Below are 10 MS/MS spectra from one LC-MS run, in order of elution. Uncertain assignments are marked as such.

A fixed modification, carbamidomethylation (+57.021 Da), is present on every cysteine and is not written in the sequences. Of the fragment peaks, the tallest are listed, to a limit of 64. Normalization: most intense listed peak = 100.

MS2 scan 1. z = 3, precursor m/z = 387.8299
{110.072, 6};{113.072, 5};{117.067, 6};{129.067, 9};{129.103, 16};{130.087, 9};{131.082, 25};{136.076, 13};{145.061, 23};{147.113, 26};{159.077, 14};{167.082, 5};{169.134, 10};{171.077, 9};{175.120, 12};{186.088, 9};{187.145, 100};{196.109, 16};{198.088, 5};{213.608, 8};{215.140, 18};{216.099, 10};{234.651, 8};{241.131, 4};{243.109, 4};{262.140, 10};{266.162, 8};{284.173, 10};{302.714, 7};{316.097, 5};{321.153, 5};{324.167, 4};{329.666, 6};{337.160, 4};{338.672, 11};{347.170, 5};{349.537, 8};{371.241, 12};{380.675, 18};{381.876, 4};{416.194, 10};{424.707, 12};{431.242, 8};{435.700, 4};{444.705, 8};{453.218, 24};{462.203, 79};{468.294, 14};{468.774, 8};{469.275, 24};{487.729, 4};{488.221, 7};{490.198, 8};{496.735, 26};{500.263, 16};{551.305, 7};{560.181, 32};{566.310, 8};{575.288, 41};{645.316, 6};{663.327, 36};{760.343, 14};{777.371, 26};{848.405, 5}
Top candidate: ASGANYS[Phospho]FHK
Certainty: 99%
Chemical formula: C48H69N14O18P; Monoisotopic mass: 1160.4652 Da; Bonds covered: 5 of 9; Protein's organism: Homo sapiens; Order not fixed by the main ion series: A1-S2, A4-S7
What each peak is:
147.113 y1
284.173 y2
431.242 y3
159.077 b2
216.099 b3
129.103 y1-H2O
130.087 y1-NH3
266.162 y2-H2O
500.263 y4-H3PO4
663.327 y5-H3PO4
777.371 y6-H3PO4
848.405 y7-H3PO4
424.707 y7-H3PO4 2+
453.218 y8-H3PO4 2+
496.735 y9-H3PO4 2+
198.088 b3-H2O
131.082 a2
243.109 internal GAN
110.072 immonium H
136.076 immonium Y

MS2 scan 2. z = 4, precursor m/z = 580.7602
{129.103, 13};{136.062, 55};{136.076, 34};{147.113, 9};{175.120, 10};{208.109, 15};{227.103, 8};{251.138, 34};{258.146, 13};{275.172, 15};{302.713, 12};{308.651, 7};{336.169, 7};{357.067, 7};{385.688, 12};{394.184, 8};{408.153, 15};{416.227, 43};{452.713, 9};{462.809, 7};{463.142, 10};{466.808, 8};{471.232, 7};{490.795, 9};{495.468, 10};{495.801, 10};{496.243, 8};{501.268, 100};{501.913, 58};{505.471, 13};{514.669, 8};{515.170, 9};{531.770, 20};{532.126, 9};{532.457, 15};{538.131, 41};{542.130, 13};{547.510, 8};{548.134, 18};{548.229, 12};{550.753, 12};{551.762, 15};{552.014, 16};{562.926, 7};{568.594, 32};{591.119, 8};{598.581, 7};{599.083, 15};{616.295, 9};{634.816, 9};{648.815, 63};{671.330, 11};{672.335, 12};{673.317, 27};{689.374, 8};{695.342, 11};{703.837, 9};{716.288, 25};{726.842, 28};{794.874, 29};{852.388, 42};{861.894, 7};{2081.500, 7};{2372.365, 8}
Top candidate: GDREEEVERPVSS[Phospho]PGDPEQK
Certainty: 70%
Alternative assignments: GDREEEVERPVS[Phospho]SPGDPEQK (20%)
Protein's organism: Homo sapiens
What each peak is, assuming the first:
147.113 y1
275.172 y2
501.268 y4
251.138 y4 2+
616.295 y5
308.651 y5 2+
673.317 y6
385.688 y7 2+
716.288 b6
550.753 b9 2+
648.815 b11 2+
129.103 y1-H2O
258.146 y2-NH3
726.842 b13-H3PO4 2+

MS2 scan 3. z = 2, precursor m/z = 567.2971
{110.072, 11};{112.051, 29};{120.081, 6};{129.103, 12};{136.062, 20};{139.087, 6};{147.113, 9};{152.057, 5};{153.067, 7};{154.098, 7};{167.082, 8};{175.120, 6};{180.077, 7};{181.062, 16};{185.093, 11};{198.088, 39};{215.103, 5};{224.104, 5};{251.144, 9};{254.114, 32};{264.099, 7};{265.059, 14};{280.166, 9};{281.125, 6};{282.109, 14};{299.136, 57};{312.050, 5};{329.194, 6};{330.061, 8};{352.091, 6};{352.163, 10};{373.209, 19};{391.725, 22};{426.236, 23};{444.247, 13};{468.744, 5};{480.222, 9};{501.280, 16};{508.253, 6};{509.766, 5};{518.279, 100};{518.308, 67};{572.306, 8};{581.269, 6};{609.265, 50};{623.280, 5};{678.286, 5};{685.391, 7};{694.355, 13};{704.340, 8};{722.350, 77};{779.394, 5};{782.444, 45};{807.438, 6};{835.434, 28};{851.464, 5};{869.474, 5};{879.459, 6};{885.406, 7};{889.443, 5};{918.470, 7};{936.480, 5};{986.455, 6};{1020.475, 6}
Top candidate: SPGLPIRS[Phospho]AR
Certainty: 50%
Alternative assignments: S[Phospho]PGLPIRSAR (35%)
Protein's organism: Homo sapiens
What each peak is, assuming the first:
175.120 y1
779.394 y6
185.093 b2
167.082 b2-H2O
224.104 b3-H2O
518.308 prec-H3PO4 2+

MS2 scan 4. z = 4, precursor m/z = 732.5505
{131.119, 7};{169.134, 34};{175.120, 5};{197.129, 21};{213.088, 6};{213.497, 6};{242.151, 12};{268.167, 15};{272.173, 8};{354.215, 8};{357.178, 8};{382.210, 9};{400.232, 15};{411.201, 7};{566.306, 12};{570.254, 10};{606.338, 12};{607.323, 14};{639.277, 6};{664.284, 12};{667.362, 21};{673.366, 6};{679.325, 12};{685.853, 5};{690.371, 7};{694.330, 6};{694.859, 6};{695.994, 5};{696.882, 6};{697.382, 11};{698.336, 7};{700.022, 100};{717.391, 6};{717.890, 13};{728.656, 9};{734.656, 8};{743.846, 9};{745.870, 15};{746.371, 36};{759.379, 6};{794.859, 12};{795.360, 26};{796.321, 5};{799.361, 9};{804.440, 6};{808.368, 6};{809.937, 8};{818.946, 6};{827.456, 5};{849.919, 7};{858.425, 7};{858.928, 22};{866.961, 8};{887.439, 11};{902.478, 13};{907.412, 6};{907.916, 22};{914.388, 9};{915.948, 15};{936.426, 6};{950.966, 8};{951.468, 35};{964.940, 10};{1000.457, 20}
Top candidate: LQDSSDPDTGS[Phospho]EEEGSSRLS[Phospho]PPHSPR
Certainty: 10%
Alternative assignments: LQDS[Phospho]SDPDTGSEEEGSSRLS[Phospho]PPHSPR (10%); LQDS[Phospho]SDPDTGSEEEGSS[Phospho]RLSPPHSPR (10%); LQDSSDPDTGS[Phospho]EEEGSS[Phospho]RLSPPHSPR (10%)
What each peak is, assuming the first:
175.120 y1
272.173 y2
690.371 y6
679.325 y12 2+
743.846 y13 2+
808.368 y14 2+
242.151 b2
357.178 b3
694.859 y13-H3PO4 2+
799.361 y14-H2O 2+

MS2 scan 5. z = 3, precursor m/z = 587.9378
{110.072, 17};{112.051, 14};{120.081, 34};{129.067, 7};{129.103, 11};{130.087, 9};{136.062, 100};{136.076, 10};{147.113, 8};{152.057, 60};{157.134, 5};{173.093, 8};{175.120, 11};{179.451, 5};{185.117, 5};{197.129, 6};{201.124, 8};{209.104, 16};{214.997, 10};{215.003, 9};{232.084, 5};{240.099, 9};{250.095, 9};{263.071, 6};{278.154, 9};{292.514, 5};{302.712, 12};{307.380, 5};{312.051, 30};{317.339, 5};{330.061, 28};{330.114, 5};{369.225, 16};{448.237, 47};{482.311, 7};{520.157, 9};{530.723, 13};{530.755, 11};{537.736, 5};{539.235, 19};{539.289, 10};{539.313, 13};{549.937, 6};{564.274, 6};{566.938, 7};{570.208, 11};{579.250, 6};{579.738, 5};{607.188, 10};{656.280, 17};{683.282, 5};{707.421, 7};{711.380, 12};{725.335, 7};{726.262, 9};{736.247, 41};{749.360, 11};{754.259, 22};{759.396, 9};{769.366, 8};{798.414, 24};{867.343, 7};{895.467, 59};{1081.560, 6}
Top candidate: HAS[Phospho]SGSFLPSANEHLK
Certainty: 70%
Alternative assignments: HASS[Phospho]GSFLPSANEHLK (25%)
Protein's organism: Homo sapiens
What each peak is, assuming the first:
147.113 y1
711.380 y6
798.414 y7
895.467 y8
448.237 y8 2+
209.104 b2
520.157 b5
607.188 b6
754.259 b7
867.343 b8
683.282 b13 2+
129.103 y1-H2O
130.087 y1-NH3
656.280 b7-H3PO4
736.247 b7-H2O
769.366 b8-H3PO4
726.262 a7
110.072 immonium H
120.081 immonium F

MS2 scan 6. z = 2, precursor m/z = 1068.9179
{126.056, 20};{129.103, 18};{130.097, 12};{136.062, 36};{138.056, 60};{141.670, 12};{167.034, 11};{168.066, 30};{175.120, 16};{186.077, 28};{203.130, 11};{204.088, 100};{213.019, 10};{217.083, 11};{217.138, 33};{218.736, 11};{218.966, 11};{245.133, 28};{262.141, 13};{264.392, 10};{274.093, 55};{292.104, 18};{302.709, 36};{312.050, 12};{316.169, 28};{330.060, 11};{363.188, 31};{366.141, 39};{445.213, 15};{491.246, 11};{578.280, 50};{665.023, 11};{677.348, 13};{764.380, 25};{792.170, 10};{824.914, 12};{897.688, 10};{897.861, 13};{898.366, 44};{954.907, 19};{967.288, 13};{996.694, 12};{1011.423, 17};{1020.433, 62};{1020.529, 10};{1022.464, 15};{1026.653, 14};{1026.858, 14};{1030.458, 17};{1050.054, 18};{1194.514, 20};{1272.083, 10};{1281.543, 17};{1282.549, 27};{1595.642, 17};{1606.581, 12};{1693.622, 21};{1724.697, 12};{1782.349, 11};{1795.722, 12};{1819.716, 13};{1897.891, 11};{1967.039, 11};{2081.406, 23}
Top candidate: MLAES[Phospho]DESGDEESVSQTDK
Certainty: 95%
Chemical formula: C80H130N21O43PS; Monoisotopic mass: 2135.8090 Da; Bonds covered: 12 of 18; Protein's organism: Homo sapiens; Order not fixed by the main ion series: M1-L2, S5-E7, G9-D10, D18-K19
What each peak is:
262.141 y2
363.188 y3
491.246 y4
578.280 y5
677.348 y6
764.380 y7
1022.464 y9
1194.514 y11
1281.543 y12
245.133 b2
316.169 b3
445.213 b4
129.103 y1-H2O
897.861 y17-H3PO4 2+
217.138 a2

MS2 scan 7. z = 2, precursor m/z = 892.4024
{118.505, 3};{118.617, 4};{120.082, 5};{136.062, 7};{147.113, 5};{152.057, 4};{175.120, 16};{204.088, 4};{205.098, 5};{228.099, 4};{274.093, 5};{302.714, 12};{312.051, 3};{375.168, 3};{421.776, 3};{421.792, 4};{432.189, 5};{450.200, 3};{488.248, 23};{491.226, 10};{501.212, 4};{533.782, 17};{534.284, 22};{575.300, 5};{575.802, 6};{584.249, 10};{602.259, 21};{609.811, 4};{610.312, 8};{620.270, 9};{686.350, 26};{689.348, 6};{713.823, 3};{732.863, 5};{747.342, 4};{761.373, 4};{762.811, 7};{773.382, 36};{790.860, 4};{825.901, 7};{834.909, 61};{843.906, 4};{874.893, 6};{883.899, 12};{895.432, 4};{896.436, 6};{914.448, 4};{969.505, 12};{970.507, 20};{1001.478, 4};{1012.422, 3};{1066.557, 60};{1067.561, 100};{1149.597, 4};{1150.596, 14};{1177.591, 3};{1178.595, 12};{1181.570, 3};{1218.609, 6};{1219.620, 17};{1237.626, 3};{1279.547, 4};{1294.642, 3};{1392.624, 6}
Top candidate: FGSTGST[Phospho]PPVSPTPSER
Certainty: 95%
Chemical formula: C73H115N20O30P; Monoisotopic mass: 1782.7826 Da; Bonds covered: 8 of 16; Protein's organism: Homo sapiens; Order not fixed by the main ion series: F1-G2, S3-G5, S6-T7, P9-V10, P12-T13, P14-E16
What each peak is:
175.120 y1
488.248 y4
686.350 y6
773.382 y7
969.505 y9
1066.557 y10
533.782 y10 2+
205.098 b2
450.200 b5
1149.597 y11-H3PO4
575.300 y11-H3PO4 2+
375.168 b4-H2O
432.189 b5-H2O
620.270 b7-H3PO4
120.082 immonium F
534.284 y10 2+ M+1
575.802 y11-H3PO4 2+ M+1

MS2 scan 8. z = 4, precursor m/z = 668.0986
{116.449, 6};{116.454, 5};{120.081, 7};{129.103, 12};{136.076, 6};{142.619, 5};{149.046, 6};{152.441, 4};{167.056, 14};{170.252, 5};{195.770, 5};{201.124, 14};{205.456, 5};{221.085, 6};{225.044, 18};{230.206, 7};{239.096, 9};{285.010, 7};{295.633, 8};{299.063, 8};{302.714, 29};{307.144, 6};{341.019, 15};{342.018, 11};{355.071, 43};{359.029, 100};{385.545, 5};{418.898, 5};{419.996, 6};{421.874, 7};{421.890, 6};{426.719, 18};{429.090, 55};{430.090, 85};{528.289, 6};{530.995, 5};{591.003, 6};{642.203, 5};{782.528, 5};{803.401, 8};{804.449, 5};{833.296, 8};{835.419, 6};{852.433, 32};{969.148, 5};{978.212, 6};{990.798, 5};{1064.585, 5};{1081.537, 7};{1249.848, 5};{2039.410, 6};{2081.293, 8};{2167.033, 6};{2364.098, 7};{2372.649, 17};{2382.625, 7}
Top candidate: STKPSLS[Phospho]PSKPQSSLVIPTSLFCK
Certainty: 30%
Alternative assignments: S[Phospho]TKPSLSPSKPQSSLVIPTSLFCK (10%); STKPS[Phospho]LSPSKPQSSLVIPTSLFCK (5%)
What each peak is, assuming the first:
307.144 y2
852.433 y7
426.719 y7 2+
1064.585 y9
803.401 b15 2+
129.103 y1-H2O
120.081 immonium F

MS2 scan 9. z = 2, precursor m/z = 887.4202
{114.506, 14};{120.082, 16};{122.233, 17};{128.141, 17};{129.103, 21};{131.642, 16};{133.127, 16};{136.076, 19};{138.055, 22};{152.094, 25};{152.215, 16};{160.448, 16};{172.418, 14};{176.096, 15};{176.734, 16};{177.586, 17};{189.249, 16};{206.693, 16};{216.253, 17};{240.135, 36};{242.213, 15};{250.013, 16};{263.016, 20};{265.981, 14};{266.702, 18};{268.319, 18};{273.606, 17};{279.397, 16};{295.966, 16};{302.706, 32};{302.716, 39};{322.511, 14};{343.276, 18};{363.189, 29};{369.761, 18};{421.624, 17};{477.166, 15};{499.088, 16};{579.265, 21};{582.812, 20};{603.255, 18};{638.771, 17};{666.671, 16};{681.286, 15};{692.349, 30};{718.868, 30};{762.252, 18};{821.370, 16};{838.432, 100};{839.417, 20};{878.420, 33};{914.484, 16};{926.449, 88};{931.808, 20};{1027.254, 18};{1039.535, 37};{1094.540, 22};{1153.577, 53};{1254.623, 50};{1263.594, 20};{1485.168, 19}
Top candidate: [Gln->pyro-Glu]-QKS[Phospho]LTNLSFLTDSEK
Certainty: 98%
Chemical formula: C74H121N18O30P; Monoisotopic mass: 1772.8234 Da; Bonds covered: 9 of 14; Protein's organism: Homo sapiens; Order not fixed by the main ion series: Q1-K2, S3-L4, T11-D12, S13-K15
What each peak is:
363.189 y3
579.265 y5
692.349 y6
839.417 y7
926.449 y8
1039.535 y9
1153.577 y10
1254.623 y11
240.135 b2
129.103 y1-H2O
718.868 y13-H3PO4 2+
603.255 b5-H2O
838.432 prec-H3PO4 2+
878.420 prec-H2O 2+
120.082 immonium F

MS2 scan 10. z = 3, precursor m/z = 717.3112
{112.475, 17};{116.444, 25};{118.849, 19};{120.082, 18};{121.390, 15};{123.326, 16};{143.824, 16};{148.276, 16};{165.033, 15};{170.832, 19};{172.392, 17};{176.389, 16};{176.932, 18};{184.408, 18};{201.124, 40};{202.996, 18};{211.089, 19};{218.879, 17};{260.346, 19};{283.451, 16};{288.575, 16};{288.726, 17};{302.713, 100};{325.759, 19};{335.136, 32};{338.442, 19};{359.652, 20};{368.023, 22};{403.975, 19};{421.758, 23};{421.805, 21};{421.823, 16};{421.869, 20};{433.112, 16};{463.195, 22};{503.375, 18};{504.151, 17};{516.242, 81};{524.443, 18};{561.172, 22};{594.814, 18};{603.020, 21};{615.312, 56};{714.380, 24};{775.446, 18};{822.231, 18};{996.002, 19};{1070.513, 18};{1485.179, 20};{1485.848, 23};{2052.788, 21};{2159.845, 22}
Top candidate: [Gln->pyro-Glu]-QPS[Phospho]GAGLCDISEGTVVPEDR
Certainty: 80%
Alternative assignments: [Gln->pyro-Glu]-QPSGAGLCDIS[Phospho]EGTVVPEDR (5%)
Protein's organism: Homo sapiens
What each peak is, assuming the first:
516.242 y4
615.312 y5
714.380 y6
433.112 b4
504.151 b5
561.172 b6
1070.513 y10-H2O
335.136 b4-H3PO4
463.195 b6-H3PO4

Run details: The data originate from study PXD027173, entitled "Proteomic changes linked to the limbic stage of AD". Taxonomy: Homo sapiens. Digest: trypsin. Note that the data were acquired on Q Exactive HF with HCD fragmentation.